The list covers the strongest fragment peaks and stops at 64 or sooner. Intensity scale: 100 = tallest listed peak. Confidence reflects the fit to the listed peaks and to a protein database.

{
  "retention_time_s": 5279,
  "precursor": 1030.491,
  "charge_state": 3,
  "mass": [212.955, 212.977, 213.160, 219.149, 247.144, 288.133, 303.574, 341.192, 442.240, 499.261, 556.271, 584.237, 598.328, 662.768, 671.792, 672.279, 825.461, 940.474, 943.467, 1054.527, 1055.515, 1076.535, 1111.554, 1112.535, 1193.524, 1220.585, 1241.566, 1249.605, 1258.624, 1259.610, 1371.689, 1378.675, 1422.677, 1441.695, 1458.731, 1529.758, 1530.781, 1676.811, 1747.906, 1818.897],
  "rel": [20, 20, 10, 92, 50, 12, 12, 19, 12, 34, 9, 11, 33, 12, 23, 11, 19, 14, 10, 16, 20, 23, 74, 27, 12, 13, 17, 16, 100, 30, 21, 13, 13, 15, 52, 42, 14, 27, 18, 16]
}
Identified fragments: 341.19 [y3 +HGK]; 442.24 [y4 +T]; 499.26 [y5 +G]; 598.33 [y6 +V]; 825.46 [y8 +NI]; 940.47 [y9 +D]; 1054.53 [y10 +N]; 1111.55 [y11 +G]; 556.27 [y11^2]; 1258.62 [y12 +F]; 1371.69 [y13 +I]; 1458.73 [y14 +S]; 1529.76 [y15 +A]; 1676.81 [y16 +F]; 1747.91 [y17 +A]; 1818.90 [y18 +A]; 1220.59 [y24^2]; 247.14 [b2 +FV]; 1441.70 [y14-NH3]; 219.15 [a2]; 213.16 [internal IV]
Peptide: FVSDGSGTGMGFQAAFASIFGNDNIVGTHGK (very likely)
Modifications: none
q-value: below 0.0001
Protein: Cubilin (CUBN, F1MKV7)
Species: Bos taurus
Precursor neutral mass: 3088.451 Da
Order taken from the database: F1-V2, S3-G7, T8-Q13, N24-I25, H29-K31

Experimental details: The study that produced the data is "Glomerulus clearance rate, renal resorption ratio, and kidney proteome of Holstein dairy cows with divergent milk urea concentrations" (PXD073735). Source organism: Bos taurus. Recorded for this sample: strain: German Holstein; material: kidney cortex and medulla; medium: total mixed ration, 15% crude protein. The peptides come from proteins digested with trypsin. Acquisition was done on Q Exactive HF.